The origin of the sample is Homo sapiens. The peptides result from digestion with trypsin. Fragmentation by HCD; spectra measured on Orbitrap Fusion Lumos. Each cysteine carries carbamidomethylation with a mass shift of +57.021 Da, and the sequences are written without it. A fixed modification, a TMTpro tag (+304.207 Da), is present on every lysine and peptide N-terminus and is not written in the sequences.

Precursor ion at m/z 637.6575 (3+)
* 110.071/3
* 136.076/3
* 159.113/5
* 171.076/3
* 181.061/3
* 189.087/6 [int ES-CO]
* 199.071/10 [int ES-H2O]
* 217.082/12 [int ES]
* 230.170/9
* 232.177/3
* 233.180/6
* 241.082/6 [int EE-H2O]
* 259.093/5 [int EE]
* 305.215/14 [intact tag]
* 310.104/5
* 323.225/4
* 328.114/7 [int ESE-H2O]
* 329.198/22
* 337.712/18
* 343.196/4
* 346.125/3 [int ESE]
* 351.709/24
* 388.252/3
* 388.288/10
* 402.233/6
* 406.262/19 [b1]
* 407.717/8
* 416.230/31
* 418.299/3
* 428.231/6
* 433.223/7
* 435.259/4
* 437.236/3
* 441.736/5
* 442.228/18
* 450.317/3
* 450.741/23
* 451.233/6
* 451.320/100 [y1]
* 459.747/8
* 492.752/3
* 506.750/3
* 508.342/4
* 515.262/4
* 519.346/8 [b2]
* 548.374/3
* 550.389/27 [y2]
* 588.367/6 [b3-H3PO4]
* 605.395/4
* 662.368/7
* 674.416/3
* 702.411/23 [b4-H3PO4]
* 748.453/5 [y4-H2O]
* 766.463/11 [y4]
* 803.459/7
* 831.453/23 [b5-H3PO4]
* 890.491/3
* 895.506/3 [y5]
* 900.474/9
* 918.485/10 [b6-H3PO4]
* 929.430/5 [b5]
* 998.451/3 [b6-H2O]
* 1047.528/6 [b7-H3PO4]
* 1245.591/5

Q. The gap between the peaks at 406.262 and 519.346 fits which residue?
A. The spacing comes out at 113.084. That corresponds to leucine or isoleucine (L/I), residue mass 113.084.

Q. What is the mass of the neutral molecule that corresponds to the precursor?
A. 1909.951 Da, found by subtracting 1.00728 from the m/z and multiplying the difference by 3.

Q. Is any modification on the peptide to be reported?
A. Yes, the peptide bears phosphorylation on S3.

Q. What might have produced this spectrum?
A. TLS[+79.9663]NESEESVK
ID confidence: 99%

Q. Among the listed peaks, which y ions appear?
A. y1, y2, y4 and y5.

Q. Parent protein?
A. Lysine-specific demethylase 2B (KDM2B, Q8NHM5), residues 472 to 482.

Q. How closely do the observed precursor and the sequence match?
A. Since the calculated m/z is 637.6583, the error works out to -1.3 ppm.

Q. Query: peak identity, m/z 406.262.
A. The signal at m/z 406.262 corresponds to b1, namely the first residue (T), charge 1+.